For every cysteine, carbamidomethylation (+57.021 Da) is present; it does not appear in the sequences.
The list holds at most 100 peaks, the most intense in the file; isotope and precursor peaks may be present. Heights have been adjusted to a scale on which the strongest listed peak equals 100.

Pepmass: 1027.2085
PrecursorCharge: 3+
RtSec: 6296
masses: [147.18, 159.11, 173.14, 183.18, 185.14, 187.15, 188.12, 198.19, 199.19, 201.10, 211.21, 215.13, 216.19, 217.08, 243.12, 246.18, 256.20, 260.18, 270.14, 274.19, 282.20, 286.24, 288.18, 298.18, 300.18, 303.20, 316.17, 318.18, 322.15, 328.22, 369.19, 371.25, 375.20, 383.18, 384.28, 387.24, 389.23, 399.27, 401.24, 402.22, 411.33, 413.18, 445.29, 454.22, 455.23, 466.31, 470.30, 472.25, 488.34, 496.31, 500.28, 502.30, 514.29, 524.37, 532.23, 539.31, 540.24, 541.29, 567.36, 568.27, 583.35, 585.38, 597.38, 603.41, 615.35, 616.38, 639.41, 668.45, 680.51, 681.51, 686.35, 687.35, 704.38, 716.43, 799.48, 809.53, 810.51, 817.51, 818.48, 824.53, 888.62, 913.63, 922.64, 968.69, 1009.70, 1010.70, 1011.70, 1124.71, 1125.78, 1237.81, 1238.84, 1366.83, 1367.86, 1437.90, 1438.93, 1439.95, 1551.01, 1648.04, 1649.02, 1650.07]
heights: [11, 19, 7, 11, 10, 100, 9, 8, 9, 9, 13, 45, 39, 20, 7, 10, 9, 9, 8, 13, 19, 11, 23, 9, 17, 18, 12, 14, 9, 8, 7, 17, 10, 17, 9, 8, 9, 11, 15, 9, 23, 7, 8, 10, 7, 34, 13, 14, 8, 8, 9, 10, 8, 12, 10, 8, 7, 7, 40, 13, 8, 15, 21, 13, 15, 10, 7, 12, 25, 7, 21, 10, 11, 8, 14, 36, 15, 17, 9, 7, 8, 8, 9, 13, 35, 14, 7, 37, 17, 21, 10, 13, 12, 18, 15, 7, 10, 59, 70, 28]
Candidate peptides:
1. DVTDTTALITWSKPLAEIDSIELTYGVK, probability 99%
Error: +0.8 ppm | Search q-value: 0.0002 | Residues the ladder does not order: D1-V2, D4-T5, T6-A7, I9-S12
What each peak is: y1 at 147.18, imm W at 159.11, a2 at 187.15, b2 at 215.13, y2 at 246.18, y3-17 at 286.24, a3 at 288.18, b3-18 at 298.18, y3 at 303.20, b3 at 316.17, b4-18 at 413.18, y4 at 466.31, b5-18 at 514.29, b5 at 532.23, y5 at 567.36, y5 13C at 568.27, b6-18 at 615.35, y6 at 680.51, y6 13C at 681.51, b7-18 at 686.35, b7-18 13C at 687.35, b7 at 704.38, b8-18 at 799.48, y7 at 809.53, y7 13C at 810.51, b8 at 817.51, b8 13C at 818.48, y15^2 at 824.53, y16^2 at 888.62, y8 at 922.64, y9 at 1009.70, y9 13C at 1010.70, y10 at 1124.71, y10 13C at 1125.78, y11 at 1237.81, y11 13C at 1238.84, y12 at 1366.83, y12 13C at 1367.86, y13 at 1437.90, y13 13C at 1438.93, y14 at 1551.01, y15 at 1648.04, y15 13C at 1649.02

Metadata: Proteolytic enzyme: trypsin. Acquired with HCD fragmentation. The fragment scans are low resolution (about ±0.5 m/z).